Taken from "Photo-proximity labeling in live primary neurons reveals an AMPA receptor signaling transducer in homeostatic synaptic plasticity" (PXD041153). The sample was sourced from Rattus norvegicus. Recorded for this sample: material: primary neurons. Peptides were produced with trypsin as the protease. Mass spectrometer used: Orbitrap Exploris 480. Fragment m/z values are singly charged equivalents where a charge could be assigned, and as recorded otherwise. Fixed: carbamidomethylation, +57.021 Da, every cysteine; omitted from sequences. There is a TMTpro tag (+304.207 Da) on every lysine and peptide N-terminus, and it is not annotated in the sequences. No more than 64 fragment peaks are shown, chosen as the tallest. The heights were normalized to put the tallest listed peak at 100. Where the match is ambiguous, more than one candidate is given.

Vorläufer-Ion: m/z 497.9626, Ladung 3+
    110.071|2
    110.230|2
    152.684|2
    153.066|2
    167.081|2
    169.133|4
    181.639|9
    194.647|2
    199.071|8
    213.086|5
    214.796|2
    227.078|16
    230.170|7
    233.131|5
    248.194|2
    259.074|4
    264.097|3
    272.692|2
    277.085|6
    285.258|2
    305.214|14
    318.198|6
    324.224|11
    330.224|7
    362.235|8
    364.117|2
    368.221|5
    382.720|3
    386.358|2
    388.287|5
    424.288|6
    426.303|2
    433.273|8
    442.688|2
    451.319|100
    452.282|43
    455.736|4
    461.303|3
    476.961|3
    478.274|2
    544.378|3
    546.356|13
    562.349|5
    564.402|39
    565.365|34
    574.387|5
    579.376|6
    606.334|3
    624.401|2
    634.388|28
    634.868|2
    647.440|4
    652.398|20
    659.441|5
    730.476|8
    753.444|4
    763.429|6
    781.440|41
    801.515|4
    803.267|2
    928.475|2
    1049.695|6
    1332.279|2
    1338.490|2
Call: FLSEM[Oxidation]LK (confident)
Chemical formula: C56[13C]14H116N10[15N]4O18S | Matched intensity: 62% | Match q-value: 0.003 | Protein: Desmoplakin (Dsp, F1LMV6) | Organism: Rattus norvegicus | Measured neutral mass: 1490.866 Da
What each peak is: 259.074 -> internal EM[Oxidation]-H2O; 277.085 -> internal EM[Oxidation]; 305.214 -> intact tag; 364.117 -> internal SEM[Oxidation]; 424.288 -> a1; 451.319 -> y1; 452.282 -> b1; 564.402 -> y2; 565.365 -> b2; 624.401 -> a3; 634.388 -> b3-H2O; 647.440 -> y3-CH4SO; 652.398 -> b3; 753.444 -> a4; 763.429 -> b4-H2O; 781.440 -> b4; 928.475 -> b5